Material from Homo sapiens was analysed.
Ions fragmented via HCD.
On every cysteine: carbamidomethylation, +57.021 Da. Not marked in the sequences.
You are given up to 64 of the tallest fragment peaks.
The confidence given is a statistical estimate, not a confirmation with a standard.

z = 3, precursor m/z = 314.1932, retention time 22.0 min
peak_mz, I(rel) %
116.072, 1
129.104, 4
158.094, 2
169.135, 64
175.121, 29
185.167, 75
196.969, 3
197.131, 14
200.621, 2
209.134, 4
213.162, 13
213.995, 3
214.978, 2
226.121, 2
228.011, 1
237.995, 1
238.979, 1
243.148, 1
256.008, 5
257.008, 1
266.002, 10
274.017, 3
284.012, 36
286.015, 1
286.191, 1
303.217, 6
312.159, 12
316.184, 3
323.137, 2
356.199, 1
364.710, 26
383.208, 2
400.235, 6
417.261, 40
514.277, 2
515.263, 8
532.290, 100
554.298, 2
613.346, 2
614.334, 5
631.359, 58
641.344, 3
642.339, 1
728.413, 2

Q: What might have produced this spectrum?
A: IVPVDNKR
Assignment confidence: very high, 99%

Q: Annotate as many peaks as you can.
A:
  158.094 y1-NH3
  169.135 int VP-CO
  175.121 y1
  185.167 a2
  197.131 int VP
  200.621 y3-NH3++
  209.134 y3++
  213.162 b2
  243.148 int NK
  286.191 y2-NH3
  303.217 y2
  312.159 int PVD
  316.184 y5++
  356.199 y6-NH3++
  364.710 y6++
  400.235 y3-NH3
  417.261 y3
  514.277 y4-H2O
  515.263 y4-NH3
  532.290 y4
  554.298 int PVDNK
  613.346 y5-H2O
  614.334 y5-NH3
  631.359 y5
  728.413 y6